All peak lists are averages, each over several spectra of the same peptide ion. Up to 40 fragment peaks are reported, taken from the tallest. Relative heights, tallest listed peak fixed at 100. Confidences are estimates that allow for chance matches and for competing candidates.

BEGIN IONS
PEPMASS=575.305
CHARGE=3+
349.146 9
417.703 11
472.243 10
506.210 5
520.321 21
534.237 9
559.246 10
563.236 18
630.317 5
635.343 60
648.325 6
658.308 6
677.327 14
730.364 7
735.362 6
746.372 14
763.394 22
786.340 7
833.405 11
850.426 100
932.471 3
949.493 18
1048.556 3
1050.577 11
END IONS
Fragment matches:
y4 520.32
y5 635.34
y6 763.39
y7 850.43
y8 949.49
y9 1048.56
b4 349.15
b6 563.24
y6-NH3 746.37
y7-NH3 833.41
y8-NH3 932.47
b7-H2O 658.31
Peptide call: GGFSDVLVVSQDFVVR - very strong
Modified residues: none
Explained intensity: 74%
Backbone bonds with an ion: 8 of 15
Residues whose order the peaks leave open: G1-S4, D5-V6, F13-R16

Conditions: Source organism: Zea mays. Fragmentation: CID.